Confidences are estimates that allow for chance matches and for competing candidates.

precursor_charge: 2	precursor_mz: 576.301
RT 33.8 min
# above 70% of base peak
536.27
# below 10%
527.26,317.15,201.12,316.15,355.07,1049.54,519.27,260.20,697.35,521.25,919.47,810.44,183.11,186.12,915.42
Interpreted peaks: 201.12 (a(2))
Ranking:
#1 LDNSLVAYEK [60%]
#2 something unlisted [40%]

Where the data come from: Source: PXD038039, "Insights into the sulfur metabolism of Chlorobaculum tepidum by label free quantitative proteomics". The sample derives from Chlorobaculum tepidum TLS. The peptides result from digestion with trypsin. Which fragmentation method? HCD.